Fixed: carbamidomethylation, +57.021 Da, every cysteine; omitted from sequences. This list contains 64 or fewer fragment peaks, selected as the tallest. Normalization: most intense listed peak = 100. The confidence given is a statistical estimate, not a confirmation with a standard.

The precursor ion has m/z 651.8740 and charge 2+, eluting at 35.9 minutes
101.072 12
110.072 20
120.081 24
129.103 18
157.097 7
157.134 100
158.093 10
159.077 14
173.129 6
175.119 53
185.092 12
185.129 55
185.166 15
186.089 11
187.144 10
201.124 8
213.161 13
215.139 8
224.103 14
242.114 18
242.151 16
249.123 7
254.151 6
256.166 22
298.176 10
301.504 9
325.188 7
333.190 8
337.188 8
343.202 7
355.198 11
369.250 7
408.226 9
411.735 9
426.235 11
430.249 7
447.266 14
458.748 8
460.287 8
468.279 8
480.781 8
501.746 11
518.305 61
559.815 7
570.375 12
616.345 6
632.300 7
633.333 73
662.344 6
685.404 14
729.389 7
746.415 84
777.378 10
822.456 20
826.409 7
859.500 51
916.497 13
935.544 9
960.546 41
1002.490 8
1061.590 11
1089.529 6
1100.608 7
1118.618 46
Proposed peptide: ALGTTLLDASGKR
Reliability: firm
Bond coverage: 10 of 12
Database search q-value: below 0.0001
Ion assignments: 157.134 a(2), 746.415 y(7), 633.333 y(6), 518.305 y(5), 185.129 b(2), 175.119 y(1), 859.500 y(8), 1118.618 y(11), 960.546 y(9), 242.151 b(3), 447.266 y(4), 159.077 int(GT), 1061.590 y(10), 426.235 b(5)-18, 187.144 int(TL-28), 158.093 y(1)-17, 215.139 int(TL), 480.781 y(9)^2+, 325.188 b(4)-18, 343.202 b(4), 1100.608 y(11)-18, 559.815 y(11)^2+, 430.249 y(8)^2+, 729.389 y(7)-17, 616.345 y(12)^2+
Probably co-isolated: IVSPQDLTDSAR, charge 2, m/z 651.34; its peaks: 213.161 b(2), 333.190 y(3), 662.344 y(6), 777.378 y(7), 1002.490 y(9)

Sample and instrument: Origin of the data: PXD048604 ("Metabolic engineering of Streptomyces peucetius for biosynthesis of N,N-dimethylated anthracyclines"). Taxonomy: Streptomyces peucetius subsp. caesius. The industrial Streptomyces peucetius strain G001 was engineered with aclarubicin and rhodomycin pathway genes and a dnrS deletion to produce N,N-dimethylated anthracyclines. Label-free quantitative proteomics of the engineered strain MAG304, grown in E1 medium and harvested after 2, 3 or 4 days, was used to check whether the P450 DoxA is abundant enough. The digest was prepared with trypsin. The instrument in this experiment was Q Exactive HF; ions were fragmented by HCD.